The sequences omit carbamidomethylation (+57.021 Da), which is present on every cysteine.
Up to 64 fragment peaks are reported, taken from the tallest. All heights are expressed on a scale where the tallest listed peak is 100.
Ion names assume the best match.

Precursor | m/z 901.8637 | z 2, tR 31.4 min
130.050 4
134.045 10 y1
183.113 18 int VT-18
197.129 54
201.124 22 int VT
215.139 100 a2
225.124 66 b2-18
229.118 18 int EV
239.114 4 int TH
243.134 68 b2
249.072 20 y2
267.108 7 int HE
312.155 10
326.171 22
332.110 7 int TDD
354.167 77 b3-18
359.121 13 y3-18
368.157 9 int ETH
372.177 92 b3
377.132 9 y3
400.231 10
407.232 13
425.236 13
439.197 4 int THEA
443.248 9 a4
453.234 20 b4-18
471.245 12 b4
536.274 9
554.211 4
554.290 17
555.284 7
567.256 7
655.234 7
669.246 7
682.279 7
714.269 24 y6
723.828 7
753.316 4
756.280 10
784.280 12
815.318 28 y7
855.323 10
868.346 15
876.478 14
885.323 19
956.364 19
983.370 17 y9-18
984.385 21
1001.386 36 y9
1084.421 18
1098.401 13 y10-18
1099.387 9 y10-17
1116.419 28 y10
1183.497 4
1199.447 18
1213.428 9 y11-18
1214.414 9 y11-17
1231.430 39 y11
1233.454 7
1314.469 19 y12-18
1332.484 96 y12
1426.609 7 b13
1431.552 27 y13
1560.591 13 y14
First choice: ELEVTDDGETHEAQDD
Conf.: 99%
Mods: none
Chemical formula: C71H107N19O36
Error: +0.1 ppm
Share of listed intensity explained: 72%
Source protein: CD2-associated protein (CD2AP, Q9Y5K6)
Species: Homo sapiens

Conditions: The biological material was derived from Homo sapiens. MS/MS fragmentation: HCD.